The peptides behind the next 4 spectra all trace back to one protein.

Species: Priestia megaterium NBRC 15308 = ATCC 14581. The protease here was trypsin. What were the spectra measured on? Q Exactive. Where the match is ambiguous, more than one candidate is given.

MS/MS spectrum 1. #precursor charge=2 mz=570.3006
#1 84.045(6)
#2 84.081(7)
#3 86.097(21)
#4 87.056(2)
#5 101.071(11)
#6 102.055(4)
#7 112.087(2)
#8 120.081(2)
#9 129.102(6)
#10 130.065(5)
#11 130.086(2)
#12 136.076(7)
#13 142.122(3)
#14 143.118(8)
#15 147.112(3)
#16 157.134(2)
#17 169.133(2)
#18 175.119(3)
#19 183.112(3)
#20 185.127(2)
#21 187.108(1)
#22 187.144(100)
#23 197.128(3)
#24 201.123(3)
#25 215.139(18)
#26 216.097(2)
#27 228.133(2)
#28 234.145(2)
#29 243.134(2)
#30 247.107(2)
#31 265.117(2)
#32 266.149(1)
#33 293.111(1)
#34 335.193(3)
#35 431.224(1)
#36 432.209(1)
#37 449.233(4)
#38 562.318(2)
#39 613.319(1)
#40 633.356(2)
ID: TLEYAINTSK 99%
Peaks accounted for:
| m/z | ion |
|---|---|
| 187.14 | a2 |
| 86.10 | immonium L/I |
| 215.14 | b2 |
| 84.08 | immonium K-NH3 |
| 136.08 | immonium Y |
| 129.10 | y1-H2O |
| 84.05 | immonium E-H2O |
| 449.23 | y4 |
| 102.06 | immonium E |
| 197.13 | b2-H2O |
| 147.11 | y1 |
| 335.19 | y3 |
| 130.09 | y1-NH3 |
| 157.13 | int(AI-CO) |
| 633.36 | y6 |
| 234.15 | y2 |
| 265.12 | int(EY-CO) |
| 87.06 | immonium N |
| 185.13 | int(AI) |
| 228.13 | int(IN) |
| 243.13 | int(LE) |
| 562.32 | y5 |
| 216.10 | int(NT) |
| 293.11 | int(EY) |
| 432.21 | y4-NH3 |
| 431.22 | y4-H2O |

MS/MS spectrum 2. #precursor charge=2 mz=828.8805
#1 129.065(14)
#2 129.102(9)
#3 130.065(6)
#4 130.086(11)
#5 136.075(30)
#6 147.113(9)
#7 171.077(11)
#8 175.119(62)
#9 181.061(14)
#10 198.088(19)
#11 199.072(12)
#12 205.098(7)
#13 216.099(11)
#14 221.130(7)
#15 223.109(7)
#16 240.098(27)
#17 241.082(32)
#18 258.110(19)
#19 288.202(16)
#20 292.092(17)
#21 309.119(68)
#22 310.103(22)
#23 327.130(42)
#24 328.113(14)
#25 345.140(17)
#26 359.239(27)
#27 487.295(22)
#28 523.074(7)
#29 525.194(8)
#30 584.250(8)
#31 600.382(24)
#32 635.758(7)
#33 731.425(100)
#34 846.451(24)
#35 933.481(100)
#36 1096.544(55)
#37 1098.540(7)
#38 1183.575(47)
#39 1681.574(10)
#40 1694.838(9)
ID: ESQESYSDMLQALR 95%
Peaks accounted for:
| m/z | ion |
|---|---|
| 731.43 | y6 |
| 933.48 | y8 |
| 175.12 | y1 |
| 1096.54 | y9 |
| 1183.58 | y10 |
| 327.13 | b3-H2O |
| 136.08 | immonium Y |
| 240.10 | int(QE-H2O) |
| 359.24 | y3 |
| 846.45 | y7 |
| 600.38 | y5 |
| 487.30 | y4 |
| 198.09 | int(SQ-H2O) |
| 258.11 | int(QE) |
| 345.14 | b3 |
| 288.20 | y2 |
| 328.11 | b3-NH3 |
| 199.07 | b2-H2O |
| 216.10 | int(SQ) |

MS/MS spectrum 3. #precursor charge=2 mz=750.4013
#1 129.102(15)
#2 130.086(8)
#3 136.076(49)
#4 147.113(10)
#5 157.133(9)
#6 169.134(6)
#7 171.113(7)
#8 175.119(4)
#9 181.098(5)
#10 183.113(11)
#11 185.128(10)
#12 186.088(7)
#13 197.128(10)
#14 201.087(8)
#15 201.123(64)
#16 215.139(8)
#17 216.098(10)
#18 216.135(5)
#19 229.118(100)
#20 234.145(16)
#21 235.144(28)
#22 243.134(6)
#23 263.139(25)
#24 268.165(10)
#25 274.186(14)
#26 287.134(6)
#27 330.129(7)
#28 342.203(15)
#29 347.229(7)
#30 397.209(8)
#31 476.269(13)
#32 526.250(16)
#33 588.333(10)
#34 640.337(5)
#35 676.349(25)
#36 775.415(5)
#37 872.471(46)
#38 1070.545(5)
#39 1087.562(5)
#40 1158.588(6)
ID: VELANTPVAEEISK 99%
Peaks accounted for:
| m/z | ion |
|---|---|
| 229.12 | b2 |
| 201.12 | a2 |
| 872.47 | y8 |
| 676.35 | y6 |
| 234.15 | y2 |
| 526.25 | int(PVAEE) |
| 342.20 | b3 |
| 129.10 | y1-H2O |
| 476.27 | y4 |
| 216.10 | int(NT) |
| 268.17 | int(PVA) |
| 197.13 | int(PV) |
| 185.13 | int(LA) |
| 147.11 | y1 |
| 157.13 | int(LA-CO) |
| 130.09 | y1-NH3 |
| 215.14 | int(EL-CO) |
| 201.09 | int(AE) |
| 397.21 | int(PVAE) |
| 186.09 | int(AN) |
| 171.11 | int(VA) |
| 330.13 | int(AEE) |
| 347.23 | y3 |
| 1158.59 | y11 |
| 243.13 | int(EL) |
| 287.13 | int(ANT) |
| 169.13 | int(PV-CO) |
| 1070.55 | y10-NH3 |
| 216.14 | y2-H2O |
| 775.42 | y7 |
| 1087.56 | y10 |

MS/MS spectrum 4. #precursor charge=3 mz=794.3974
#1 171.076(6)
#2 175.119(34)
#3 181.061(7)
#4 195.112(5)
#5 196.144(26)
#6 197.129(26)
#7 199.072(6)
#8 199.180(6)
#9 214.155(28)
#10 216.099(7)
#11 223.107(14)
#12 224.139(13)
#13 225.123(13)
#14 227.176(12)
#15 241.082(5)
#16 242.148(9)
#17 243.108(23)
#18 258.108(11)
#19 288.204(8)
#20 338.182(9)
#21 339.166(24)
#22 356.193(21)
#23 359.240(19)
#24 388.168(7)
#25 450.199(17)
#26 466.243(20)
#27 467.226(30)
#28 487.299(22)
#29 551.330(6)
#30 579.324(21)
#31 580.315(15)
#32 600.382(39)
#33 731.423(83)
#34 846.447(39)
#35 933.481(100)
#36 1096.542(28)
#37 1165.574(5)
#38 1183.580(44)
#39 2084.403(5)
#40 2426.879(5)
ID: QLNQLKESQESYSDMLQALR 99%
Peaks accounted for:
| m/z | ion |
|---|---|
| 933.48 | y8 |
| 731.42 | y6 |
| 1183.58 | y10 |
| 846.45 | y7 |
| 600.38 | y5 |
| 175.12 | y1 |
| 467.23 | b4-NH3 |
| 214.16 | a2 |
| 1096.54 | y9 |
| 339.17 | b3-NH3 |
| 243.11 | int(NQ) |
| 487.30 | y4 |
| 579.32 | b5-H2O |
| 356.19 | b3 |
| 466.24 | b4-H2O |
| 359.24 | y3 |
| 580.32 | b5-NH3 |
| 224.14 | b2-H2O |
| 225.12 | b2-NH3 |
| 258.11 | int(QE) |
| 242.15 | b2 |
| 338.18 | b3-H2O |
| 288.20 | y2 |
| 216.10 | int(SQ) |
| 1165.57 | y10-H2O |

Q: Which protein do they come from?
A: Septation ring formation regulator EzrA (ezrA, A0A0B6ASJ0).

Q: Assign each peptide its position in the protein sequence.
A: VELANTPVAEEISK (37-50), TLEYAINTSK (167-176), QLNQLKESQESYSDMLQALR (389-408), ESQESYSDMLQALR (395-408).

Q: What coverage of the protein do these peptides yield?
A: The sequence coverage is 44 of 563 residues, equal to 8%.